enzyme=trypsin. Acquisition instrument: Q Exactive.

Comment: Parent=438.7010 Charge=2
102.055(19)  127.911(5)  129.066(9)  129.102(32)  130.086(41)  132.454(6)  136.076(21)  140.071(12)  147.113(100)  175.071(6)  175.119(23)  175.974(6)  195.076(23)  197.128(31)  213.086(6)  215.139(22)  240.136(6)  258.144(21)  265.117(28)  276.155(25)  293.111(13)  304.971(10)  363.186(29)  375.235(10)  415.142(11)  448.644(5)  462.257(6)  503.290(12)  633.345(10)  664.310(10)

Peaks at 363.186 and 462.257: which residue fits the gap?
The gap comes to 99.071. The residue that fits is valine (V), residue mass 99.068.

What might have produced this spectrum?
- (pyro)-QTDSVSEK 99%

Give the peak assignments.
ion	m/z
E immonium	102.055
y1-H2O	129.102
y1-NH3	130.086
y1	147.113
b2-H2O	195.076
b2	213.086
y2-H2O	258.144
y2	276.155
y3	363.186
b4	415.142
y4	462.257
y6	664.310

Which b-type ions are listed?
b2 and b4.

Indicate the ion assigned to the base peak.
The ion at m/z 147.113 is y1, corresponding to the last residue (K), charge 1+.

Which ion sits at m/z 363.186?
The signal at m/z 363.186 corresponds to y3, namely the last 3 residues (SEK), charge 1+.